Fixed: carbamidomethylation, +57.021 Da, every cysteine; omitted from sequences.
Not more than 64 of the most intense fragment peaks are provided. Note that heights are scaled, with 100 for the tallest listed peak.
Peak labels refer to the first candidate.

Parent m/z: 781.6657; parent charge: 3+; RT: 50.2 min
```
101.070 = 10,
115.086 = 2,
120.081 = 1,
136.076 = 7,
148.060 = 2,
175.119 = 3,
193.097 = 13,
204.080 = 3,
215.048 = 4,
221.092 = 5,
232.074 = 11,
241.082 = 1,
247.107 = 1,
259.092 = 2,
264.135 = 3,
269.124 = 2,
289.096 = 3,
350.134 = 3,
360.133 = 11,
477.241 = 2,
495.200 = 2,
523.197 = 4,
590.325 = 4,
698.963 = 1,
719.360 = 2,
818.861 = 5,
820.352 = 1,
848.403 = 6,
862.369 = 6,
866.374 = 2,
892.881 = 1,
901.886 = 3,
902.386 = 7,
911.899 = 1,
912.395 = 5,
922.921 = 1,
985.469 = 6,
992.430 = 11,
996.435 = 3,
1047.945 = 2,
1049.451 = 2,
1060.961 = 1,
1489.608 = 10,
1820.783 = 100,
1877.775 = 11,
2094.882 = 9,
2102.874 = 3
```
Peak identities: 175.119 = y1 +R; 477.241 = y4 +NTS; 590.325 = y5 +L; 719.360 = y6 +E; 848.403 = y7 +E; 985.469 = y8 +H; 818.861 = y13^2; 862.369 = y14^2 +S; 1820.783 = y15 +P; 992.430 = y16^2 +Y; 232.074 = b2 +AC; 360.133 = b3 +Q; 523.197 = b4 +Y; 901.886 = y15-H2O^2; 902.386 = y15-NH3^2; 2094.882 = y17-NH3; 1047.945 = y17-NH3^2; 204.080 = a2; 495.200 = a4; 241.082 = int. EE-H2O; 259.092 = int. EE; 289.096 = int. CQ; 101.070 = immonium Q; 120.081 = immonium F; 136.076 = immonium Y
Leading candidate: ACQYPSFSECQHEELNTSR
Confidence: 99%
Mods: only the fixed ones; Intensity explained: 74%; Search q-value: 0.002

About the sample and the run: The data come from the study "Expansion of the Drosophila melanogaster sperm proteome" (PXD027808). Material from Drosophila melanogaster was analysed. Sample details: strain: w1118; material: sperm from seminal vesicles; time: 7 days old; medium: cornmeal medium. Protein cleavage by trypsin. Acquisition instrument: Q Exactive.